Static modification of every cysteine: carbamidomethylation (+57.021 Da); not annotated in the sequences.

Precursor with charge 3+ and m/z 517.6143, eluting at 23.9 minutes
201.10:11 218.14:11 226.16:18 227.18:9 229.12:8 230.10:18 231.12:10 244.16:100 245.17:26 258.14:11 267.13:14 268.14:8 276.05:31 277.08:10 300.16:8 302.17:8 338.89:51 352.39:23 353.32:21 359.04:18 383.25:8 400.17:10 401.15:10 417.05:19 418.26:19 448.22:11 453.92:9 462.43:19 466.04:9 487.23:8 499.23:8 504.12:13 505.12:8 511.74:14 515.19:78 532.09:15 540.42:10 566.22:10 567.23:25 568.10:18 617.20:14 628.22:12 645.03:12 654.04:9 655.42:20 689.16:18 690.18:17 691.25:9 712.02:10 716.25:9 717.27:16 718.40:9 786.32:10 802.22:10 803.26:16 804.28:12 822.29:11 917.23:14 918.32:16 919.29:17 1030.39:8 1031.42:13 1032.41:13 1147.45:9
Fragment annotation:
258.14: y4 2+
383.25: y6 2+
400.17: y3-H2O
418.26: y3
462.43: b9 2+
511.74: precursor-H2O 3+
515.19: y4
540.42: y10 2+
567.23: b11 2+
628.22: y5
655.42: y12 2+
689.16: b13 2+
712.02: y13 2+
786.32: b8
822.29: y7
Peptide matches:
  KITESGIGHIPQDR - very strong
Mass error: -0.1 ppm | Bond coverage: 9 of 13 | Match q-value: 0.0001 | Protein match: Guanosine import ATP-binding protein NupO (nupO, O05253) | Protein's organism: Bacillus subtilis | Order not shown by the fragments: T3-E4, S5-I7, Q12-D13

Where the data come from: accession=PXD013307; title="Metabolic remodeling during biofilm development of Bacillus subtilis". Organism: Bacillus subtilis subsp. subtilis NCIB 3610 = ATCC 6051 = DSM 10. Conditions of this sample: strain: NCIB 3610; material: pellicle biofilm cells; time: 32 h. The digestion used trypsin. Fragmentation technique: HCD. Expect fragment mass errors of up to 0.5 m/z.